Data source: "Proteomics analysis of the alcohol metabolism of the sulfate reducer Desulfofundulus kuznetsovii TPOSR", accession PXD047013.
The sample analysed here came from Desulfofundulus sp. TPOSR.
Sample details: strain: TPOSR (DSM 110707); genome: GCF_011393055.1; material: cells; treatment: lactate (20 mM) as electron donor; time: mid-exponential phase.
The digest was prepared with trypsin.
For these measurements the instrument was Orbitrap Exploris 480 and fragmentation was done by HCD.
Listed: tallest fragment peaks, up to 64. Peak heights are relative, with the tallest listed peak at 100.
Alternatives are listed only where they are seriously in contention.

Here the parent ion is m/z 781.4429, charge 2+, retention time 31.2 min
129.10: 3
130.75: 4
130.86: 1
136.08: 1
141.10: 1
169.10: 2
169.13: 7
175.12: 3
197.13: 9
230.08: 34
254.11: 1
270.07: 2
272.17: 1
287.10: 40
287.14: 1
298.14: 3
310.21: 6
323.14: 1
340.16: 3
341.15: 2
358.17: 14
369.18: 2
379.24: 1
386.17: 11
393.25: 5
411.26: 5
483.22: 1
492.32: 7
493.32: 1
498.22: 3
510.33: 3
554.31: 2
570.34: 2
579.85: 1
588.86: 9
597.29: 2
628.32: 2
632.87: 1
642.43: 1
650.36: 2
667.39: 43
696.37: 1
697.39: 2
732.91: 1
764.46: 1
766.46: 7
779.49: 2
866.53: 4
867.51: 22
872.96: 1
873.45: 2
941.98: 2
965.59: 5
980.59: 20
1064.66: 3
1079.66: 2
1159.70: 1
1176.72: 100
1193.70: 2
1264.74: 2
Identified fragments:
| m/z | ion |
|---|---|
| 175.12 | y1 |
| 272.17 | y2 |
| 570.34 | y6 |
| 667.39 | y7 |
| 766.46 | y8 |
| 867.51 | y9 |
| 980.59 | y10 |
| 1079.66 | y11 |
| 1176.72 | y12 |
| 588.86 | y12(2+) |
| 230.08 | b2 |
| 287.10 | b3 |
| 386.17 | b4 |
| 483.22 | b5 |
| 650.36 | y7-NH3 |
| 1159.70 | y12-NH3 |
| 579.85 | y12-H2O(2+) |
| 270.07 | b3-NH3 |
| 358.17 | a4 |
| 141.10 | int. AP-CO |
| 169.10 | int. AP |
| 169.13 | int. VP-CO |
| 197.13 | int. VP |
| 310.21 | int. PVI |
| 369.18 | int. DGVP |
| 411.26 | int. PVIT |
| 510.33 | int. PVITV |
Possible sequences:
1. NDGVPVITVPGGIAPR (confidence 99%)
Bonds covered: 11 of 15
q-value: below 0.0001
Protein match: Bifunctional phosphoglucose/phosphomannose isomerase (SAMN02745219_00584, A0A1M6C3N7)
Residues: 136-151
Neutral mass: 1560.871 Da
Stretches of unproven order: N1-D2, G11-A14